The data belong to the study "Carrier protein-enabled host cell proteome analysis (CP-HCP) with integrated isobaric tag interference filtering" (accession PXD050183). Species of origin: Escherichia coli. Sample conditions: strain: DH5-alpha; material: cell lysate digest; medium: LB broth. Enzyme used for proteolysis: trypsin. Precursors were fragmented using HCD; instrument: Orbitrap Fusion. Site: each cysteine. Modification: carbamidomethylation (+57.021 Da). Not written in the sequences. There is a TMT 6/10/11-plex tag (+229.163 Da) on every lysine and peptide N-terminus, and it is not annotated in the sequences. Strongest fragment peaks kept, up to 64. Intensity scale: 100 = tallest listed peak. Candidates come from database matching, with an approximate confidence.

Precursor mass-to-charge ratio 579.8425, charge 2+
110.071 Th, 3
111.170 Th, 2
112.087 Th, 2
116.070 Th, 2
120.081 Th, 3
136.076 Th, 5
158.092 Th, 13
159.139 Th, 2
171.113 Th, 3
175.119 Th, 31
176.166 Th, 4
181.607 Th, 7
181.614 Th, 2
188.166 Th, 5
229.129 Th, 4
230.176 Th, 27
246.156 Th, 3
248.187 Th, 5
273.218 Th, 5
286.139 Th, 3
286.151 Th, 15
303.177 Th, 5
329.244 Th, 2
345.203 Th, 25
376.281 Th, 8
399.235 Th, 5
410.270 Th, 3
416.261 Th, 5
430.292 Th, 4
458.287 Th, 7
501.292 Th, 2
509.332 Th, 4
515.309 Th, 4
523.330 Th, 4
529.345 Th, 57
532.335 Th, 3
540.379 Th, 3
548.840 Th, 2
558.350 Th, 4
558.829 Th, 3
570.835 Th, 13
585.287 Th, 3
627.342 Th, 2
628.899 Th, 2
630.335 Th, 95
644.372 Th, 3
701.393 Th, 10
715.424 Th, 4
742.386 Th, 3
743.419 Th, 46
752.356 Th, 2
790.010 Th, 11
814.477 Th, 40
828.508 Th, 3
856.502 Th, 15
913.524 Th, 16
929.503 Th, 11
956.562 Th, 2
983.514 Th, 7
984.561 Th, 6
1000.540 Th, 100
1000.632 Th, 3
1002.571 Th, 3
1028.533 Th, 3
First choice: DLGDIIGAR [firm, 99%]
Modified residues: only the fixed ones; Chemical formula: C47[13C]4H88N13[15N]O16; Mass error: +8.4 ppm; Share of listed intensity explained: 63%; Bond coverage: 8 of 8; Protein: Lysine--tRNA ligase, heat inducible (lysU, P0A8N6); Location: 117-125; Observed mass: 1157.670 Da; Peptide ends: one end was not made by the enzyme; Stretches of unproven order: none
Marked peaks:
110.071 Th, 3 [?]
111.170 Th, 2 [?]
112.087 Th, 2 [immonium R-NH3]
116.070 Th, 2 [?]
120.081 Th, 3 [?]
136.076 Th, 5 [?]
158.092 Th, 13 [y1-NH3]
159.139 Th, 2 [?]
171.113 Th, 3 [int. LG]
175.119 Th, 31 [y1]
176.166 Th, 4 [?]
181.607 Th, 7 [?]
181.614 Th, 2 [?]
188.166 Th, 5 [?]
229.129 Th, 4 [y2-NH3]
230.176 Th, 27 [?]
246.156 Th, 3 [y2]
248.187 Th, 5 [?]
273.218 Th, 5 [?]
286.139 Th, 3 [int. LGD]
286.151 Th, 15 [y3-NH3]
303.177 Th, 5 [y3]
329.244 Th, 2 [?]
345.203 Th, 25 [b1]
376.281 Th, 8 [?]
399.235 Th, 5 [y4-NH3]
410.270 Th, 3 [?]
416.261 Th, 5 [y4]
430.292 Th, 4 [a2]
458.287 Th, 7 [b2]
501.292 Th, 2 [?]
509.332 Th, 4 [?]
515.309 Th, 4 [b3]
523.330 Th, 4 [?]
529.345 Th, 57 [y5]
532.335 Th, 3 [?]
540.379 Th, 3 [?]
548.840 Th, 2 [?]
558.350 Th, 4 [?]
558.829 Th, 3 [?]
570.835 Th, 13 [precursor-H2O++]
585.287 Th, 3 [?]
627.342 Th, 2 [y6-NH3]
628.899 Th, 2 [?]
630.335 Th, 95 [b4]
644.372 Th, 3 [y6]
701.393 Th, 10 [y7]
715.424 Th, 4 [a5]
742.386 Th, 3 [?]
743.419 Th, 46 [b5]
752.356 Th, 2 [?]
790.010 Th, 11 [?]
814.477 Th, 40 [y8]
828.508 Th, 3 [a6]
856.502 Th, 15 [b6]
913.524 Th, 16 [b7]
929.503 Th, 11 [?]
956.562 Th, 2 [a8]
983.514 Th, 7 [?]
984.561 Th, 6 [b8]
1000.540 Th, 100 [?]
1000.632 Th, 3 [?]
1002.571 Th, 3 [?]
1028.533 Th, 3 [?]